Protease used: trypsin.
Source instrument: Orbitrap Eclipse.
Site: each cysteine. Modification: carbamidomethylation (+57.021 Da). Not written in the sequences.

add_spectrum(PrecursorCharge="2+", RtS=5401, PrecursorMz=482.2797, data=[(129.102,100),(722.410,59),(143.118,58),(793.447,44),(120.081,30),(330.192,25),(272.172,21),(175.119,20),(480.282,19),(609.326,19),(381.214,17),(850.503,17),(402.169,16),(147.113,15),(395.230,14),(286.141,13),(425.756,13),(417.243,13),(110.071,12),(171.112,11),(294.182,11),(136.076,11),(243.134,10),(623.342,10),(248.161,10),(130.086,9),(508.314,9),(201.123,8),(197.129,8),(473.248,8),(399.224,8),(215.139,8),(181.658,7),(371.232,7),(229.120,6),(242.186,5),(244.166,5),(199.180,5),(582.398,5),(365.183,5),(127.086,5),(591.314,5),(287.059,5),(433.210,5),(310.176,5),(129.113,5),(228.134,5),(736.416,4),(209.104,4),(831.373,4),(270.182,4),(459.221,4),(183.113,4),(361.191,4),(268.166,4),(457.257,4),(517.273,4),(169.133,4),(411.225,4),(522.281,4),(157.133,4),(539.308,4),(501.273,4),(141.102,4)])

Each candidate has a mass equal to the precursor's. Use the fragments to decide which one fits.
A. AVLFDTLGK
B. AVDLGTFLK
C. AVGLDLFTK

Pick C, AVGLDLFTK. Compare the matched b and y ions: 3 for A, 6 for B and 9 for C.

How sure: 99%
Fragment ions: immonium F at 120.081; y(1)-H2O at 129.102; y(1)-NH3 at 130.086; a(2) at 143.118; y(1) at 147.113; b(2) at 171.112; b(3) at 228.134; y(2) at 248.161; int. VGL at 270.182; int. GLD at 286.141; y(3) at 395.230; int. GLDL at 399.224; y(4) at 508.314; y(5) at 623.342; y(6) at 736.416; y(7) at 793.447